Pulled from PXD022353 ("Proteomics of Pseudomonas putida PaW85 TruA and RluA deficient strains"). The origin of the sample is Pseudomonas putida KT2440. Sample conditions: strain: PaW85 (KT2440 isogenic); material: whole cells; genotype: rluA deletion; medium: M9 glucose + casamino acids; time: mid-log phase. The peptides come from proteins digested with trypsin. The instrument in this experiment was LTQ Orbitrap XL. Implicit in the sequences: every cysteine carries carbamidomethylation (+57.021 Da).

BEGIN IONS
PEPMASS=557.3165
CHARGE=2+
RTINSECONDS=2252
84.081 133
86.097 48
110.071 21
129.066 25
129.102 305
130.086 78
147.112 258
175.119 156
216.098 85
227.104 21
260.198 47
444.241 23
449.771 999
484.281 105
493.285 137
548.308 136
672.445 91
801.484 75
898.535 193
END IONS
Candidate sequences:
1. AGSPEANKVIK (confidence 0.99)
Mods: none
Precursor error: -0.5 ppm
Share of listed intensity explained: 93%
Protein match: Isocitrate dehydrogenase [NADP] (icd, Q88FS2)
Organism: Pseudomonas putida
Assignments: [(449.77, "y_8²⁺"), (129.10, "y_1-H2O"), (147.11, "y_1"), (898.54, "y_8"), (493.29, "y_9²⁺"), (548.31, "p-H2O²⁺"), (84.08, "imm(K-NH3)"), (484.28, "y_9-H2O²⁺"), (672.45, "y_6"), (216.10, "b_3"), (130.09, "y_1-NH3"), (801.48, "y_7"), (86.10, "imm(L/I)"), (260.20, "y_2"), (129.07, "b_2"), (227.10, "internal PE")]